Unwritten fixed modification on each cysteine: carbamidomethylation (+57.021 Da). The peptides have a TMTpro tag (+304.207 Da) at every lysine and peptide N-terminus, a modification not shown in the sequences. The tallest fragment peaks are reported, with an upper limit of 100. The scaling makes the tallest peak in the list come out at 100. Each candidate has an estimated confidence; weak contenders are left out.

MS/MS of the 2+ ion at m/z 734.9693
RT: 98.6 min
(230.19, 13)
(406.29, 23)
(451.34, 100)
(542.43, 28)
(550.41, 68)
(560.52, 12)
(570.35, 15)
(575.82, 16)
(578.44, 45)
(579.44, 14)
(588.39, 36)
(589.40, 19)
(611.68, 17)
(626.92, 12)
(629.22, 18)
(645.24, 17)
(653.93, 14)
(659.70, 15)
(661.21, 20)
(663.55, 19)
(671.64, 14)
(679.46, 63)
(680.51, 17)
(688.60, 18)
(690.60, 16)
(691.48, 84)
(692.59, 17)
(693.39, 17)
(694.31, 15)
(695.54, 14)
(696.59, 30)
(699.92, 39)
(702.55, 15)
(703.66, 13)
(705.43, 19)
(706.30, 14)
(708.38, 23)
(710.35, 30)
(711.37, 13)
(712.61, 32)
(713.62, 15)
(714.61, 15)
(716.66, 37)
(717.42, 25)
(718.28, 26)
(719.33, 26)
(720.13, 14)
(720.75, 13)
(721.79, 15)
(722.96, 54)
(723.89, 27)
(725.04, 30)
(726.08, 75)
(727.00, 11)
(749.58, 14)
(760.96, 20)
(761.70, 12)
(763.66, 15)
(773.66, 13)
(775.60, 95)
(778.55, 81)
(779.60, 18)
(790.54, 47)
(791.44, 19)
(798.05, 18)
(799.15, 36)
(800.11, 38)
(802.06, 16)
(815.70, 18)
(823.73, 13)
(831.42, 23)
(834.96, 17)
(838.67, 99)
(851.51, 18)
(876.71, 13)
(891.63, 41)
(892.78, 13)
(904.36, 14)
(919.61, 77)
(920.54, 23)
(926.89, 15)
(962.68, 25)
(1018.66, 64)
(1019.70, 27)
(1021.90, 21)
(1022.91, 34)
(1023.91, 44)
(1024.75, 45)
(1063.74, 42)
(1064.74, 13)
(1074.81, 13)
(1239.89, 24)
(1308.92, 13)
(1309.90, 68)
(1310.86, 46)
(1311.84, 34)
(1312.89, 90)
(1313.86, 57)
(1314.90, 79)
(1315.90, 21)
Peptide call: TTAIVEVK, 0.99
Modified residues: only the fixed ones
Theoretical neutral mass: 1467.9158 Da
Precursor mass error: +5.6 ppm
Backbone bonds with an ion: 7 of 7
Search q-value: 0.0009
From protein: Bridge-like lipid transfer protein family member 1 (BLTP1, Q2LD37)
Precursor neutral mass: 1467.924 Da
Residues whose order the peaks leave open: none
Fragment matches: 406.29 (b1); 451.34 (y1); 550.41 (y2 or a3); 578.44 (b3); 579.44 (b3 13C); 679.46 (y3); 680.51 (y3 13C); 691.48 (b4); 692.59 (b4 13C); 726.08 (parent-H2O^2); 778.55 (y4); 779.60 (y4 13C); 790.54 (b5); 791.44 (b5 13C); 891.63 (y5); 892.78 (y5 13C); 919.61 (b6); 920.54 (b6 13C); 962.68 (y6); 1018.66 (b7); 1019.70 (b7 13C); 1063.74 (y7); 1064.74 (y7 13C)

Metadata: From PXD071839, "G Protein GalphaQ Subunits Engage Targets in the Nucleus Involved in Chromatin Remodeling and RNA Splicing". The biological material was derived from Homo sapiens. Sample details: strain: HEK293A; material: cells; extract: streptavidin pulldown of biotinylated proteins; multiplexed conditions: Galphaq(Q209L)-TurboID, Galphaq(wild type)-TurboID, TurboID-CaaX control. The peptides come from proteins digested with trypsin. Acquisition: CID on Orbitrap Fusion. Fragment m/z values are accurate only to about 0.5.